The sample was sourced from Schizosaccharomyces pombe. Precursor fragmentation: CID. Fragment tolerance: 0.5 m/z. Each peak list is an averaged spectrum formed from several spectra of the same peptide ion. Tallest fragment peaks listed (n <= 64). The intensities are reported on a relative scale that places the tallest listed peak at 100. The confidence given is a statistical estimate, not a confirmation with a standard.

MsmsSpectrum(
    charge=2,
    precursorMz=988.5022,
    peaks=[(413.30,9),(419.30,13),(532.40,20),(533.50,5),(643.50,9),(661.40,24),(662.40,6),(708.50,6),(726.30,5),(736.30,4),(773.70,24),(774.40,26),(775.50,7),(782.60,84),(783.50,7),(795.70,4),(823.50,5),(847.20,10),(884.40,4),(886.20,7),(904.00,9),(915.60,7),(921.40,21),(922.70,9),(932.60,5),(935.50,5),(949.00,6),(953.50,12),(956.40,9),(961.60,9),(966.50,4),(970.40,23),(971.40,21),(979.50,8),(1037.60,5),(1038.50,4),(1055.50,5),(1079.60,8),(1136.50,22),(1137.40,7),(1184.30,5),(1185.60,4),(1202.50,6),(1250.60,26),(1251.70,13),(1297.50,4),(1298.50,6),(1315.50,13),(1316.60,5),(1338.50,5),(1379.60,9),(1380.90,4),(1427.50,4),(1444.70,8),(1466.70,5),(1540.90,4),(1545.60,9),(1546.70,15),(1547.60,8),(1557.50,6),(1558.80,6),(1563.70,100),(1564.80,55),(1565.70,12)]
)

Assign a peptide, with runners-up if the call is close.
{"IGIEPSENGSAFIELGNTK": "99%"}

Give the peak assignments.
413.30 = b4 | 419.30 = y4 | 532.40 = y5 | 533.50 = y5 M+1 | 661.40 = y6 | 662.40 = y6 M+1 | 708.50 = b7-H2O | 726.30 = b7 | 774.40 = y7 | 775.50 = y7 M+1 | 782.60 = y15++ | 823.50 = b8-NH3 | 847.20 = y16++ | 921.40 = y8 | 956.40 = a10 | 966.50 = b10-H2O | 979.50 = precursor-H2O++ | 1037.60 = b11-H2O | 1055.50 = b11 | 1079.60 = y10 | 1136.50 = y11 | 1137.40 = y11 M+1 | 1185.60 = b12-NH3 | 1202.50 = b12 | 1250.60 = y12 | 1251.70 = y12 M+1 | 1297.50 = b13-H2O | 1298.50 = b13-NH3 | 1315.50 = b13 | 1316.60 = b13 M+1 | 1379.60 = y13 | 1427.50 = b14-NH3 | 1444.70 = b14 | 1466.70 = y14 | 1540.90 = b15-NH3 | 1546.70 = y15-NH3 | 1547.60 = y15-NH3 M+1 | 1563.70 = y15 | 1564.80 = y15 M+1

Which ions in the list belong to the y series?
y4, y5, y6, y7, y8, y10, y11, y12, y13, y14, y15 and y16.

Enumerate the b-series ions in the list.
b4, b7, b11, b12, b13 and b14.